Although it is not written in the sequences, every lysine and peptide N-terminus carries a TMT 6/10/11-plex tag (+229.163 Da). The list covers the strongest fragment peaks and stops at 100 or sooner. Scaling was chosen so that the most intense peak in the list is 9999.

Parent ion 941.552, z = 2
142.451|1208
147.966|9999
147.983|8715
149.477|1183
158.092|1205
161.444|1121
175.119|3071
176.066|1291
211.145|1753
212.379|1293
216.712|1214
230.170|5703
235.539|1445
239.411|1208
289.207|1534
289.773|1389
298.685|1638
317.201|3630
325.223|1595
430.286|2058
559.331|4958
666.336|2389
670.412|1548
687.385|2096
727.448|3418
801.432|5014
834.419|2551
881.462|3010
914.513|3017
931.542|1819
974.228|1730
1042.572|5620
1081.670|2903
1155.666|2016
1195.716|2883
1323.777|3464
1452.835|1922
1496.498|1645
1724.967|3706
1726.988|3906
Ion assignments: 158.092 is y1-NH3, 175.119 is y1, 211.145 is int LP, 230.170 is whole tag, 289.207 is a1, 317.201 is b1, 430.286 is b2, 559.331 is b3, 687.385 is b4, 727.448 is y7, 801.432 is b5, 914.513 is b6, 1042.572 is b7, 1081.670 is y10, 1155.666 is b8, 1195.716 is y11, 1323.777 is y12, 1452.835 is y13
Top candidate: SLEQNIQLPAALLSR - almost certain, 99%
Mods: only the fixed ones
Formula: C80[13C]4H145N22[15N]O25
Calculated monoisotopic mass: 1881.0887 Da
Matched intensity: 50%
Backbone bonds with an ion: 9 of 14
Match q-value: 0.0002
Source protein: DNA replication licensing factor MCM7 (MCM7, A0A8I3MQG2)
Location: 500-514
Taxon: Canis lupus

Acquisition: Sample: Canis lupus familiaris. Experimental condition: strain: MDCK-II. The digesting enzyme was trypsin. The mass spectrometer was Orbitrap Fusion Lumos.